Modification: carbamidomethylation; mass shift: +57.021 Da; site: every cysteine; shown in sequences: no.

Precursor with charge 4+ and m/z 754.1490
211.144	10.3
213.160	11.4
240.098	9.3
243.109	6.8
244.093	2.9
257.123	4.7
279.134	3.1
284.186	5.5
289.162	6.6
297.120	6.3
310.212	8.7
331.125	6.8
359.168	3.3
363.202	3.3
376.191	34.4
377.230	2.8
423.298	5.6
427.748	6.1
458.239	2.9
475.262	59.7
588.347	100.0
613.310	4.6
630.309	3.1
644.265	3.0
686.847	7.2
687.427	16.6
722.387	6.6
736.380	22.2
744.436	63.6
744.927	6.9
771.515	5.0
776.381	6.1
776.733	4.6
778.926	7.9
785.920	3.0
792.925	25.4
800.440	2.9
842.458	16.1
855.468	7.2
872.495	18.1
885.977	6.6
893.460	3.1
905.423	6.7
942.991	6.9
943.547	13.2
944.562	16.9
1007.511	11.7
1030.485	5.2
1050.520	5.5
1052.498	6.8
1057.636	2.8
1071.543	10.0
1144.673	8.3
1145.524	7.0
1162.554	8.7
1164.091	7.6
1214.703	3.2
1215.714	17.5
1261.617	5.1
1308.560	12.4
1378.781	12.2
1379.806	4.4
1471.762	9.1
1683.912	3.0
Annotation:
588.347  y5
744.436  y7
475.262  y4
376.191  y3
792.925  b14 2+
736.380  b13 2+
872.495  y8
842.458  b15 2+
1007.511  b19 2+
213.160  LV internal
211.144  PL internal
1071.543  b20 2+
1471.762  b13
1162.554  b10
310.212  PLV internal
1164.091  b22 2+
855.468  y8-NH3
686.847  b12 2+
1145.524  b10-NH3
942.991  b18 2+
331.125  SGGE internal
905.423  b8
289.162  y2
885.977  b16 2+
427.748  y8-H2O 2+
776.381  b7
423.298  PLVL internal
257.123  QQ internal
613.310  b6
359.168  y3-NH3
630.309  b11 2+
1683.912  b15
244.093  GGE internal
458.239  b12 3+
Suggested sequence: LGFTGHYEKEPLVLVSGGEQQGVIVSNR
Chance of being right: 99%
Lower-ranked matches: none close
Chemical formula: C134H213N37O42
Theoretical neutral mass: 3012.5669 Da
Error: +0.0 ppm
Bonds covered: 19 of 27
Organism: Myxococcus xanthus
Precursor neutral mass: 3012.567 Da
Residues whose order the peaks leave open: L1-H6, K9-E10, N27-R28

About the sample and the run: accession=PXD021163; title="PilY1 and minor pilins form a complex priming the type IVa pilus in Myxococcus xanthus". Species sampled: Myxococcus xanthus DK 1622. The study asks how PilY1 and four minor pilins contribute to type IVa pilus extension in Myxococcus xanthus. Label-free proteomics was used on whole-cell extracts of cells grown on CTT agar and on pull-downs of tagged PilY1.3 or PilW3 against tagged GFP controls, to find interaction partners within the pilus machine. The sample: strain: DK1622 derivative. Proteolytic enzyme: trypsin. The data come from Q Exactive.